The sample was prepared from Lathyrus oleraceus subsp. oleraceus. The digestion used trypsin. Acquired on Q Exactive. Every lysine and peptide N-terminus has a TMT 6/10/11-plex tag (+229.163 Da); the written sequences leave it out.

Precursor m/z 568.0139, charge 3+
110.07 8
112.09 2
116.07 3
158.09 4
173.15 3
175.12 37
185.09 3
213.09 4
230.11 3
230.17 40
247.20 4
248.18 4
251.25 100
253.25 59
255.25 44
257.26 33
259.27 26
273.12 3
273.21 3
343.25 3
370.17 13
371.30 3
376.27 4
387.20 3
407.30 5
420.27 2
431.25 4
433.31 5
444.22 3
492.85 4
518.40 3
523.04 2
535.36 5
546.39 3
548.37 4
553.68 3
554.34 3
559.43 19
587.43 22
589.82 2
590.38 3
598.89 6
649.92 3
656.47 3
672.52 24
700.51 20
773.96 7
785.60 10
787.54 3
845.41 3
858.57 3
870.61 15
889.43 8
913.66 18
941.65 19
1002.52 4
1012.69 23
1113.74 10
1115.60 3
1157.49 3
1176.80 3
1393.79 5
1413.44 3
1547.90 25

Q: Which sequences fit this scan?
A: KLLGAATTTPDR
Estimated confidence: 0.99
Runners-up: none in contention

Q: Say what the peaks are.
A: 112.09 -> Imm-R-NH3, 158.09 -> y(1)-NH3, 175.12 -> y(1), 230.17 -> intact tag, 273.12 -> y(2)-NH3, 370.17 -> y(3)-NH3, 387.20 -> y(3), 407.30 -> b(3)²⁺, 548.37 -> b(7)-H2O²⁺, 559.43 -> a(1), 587.43 -> b(1), 598.89 -> b(8)-H2O²⁺, 672.52 -> a(2), 700.51 -> b(2), 785.60 -> a(3), 870.61 -> b(4), 889.43 -> y(9), 913.66 -> a(5), 941.65 -> b(5), 1002.52 -> y(10), 1012.69 -> b(6), 1113.74 -> b(7), 1115.60 -> y(11)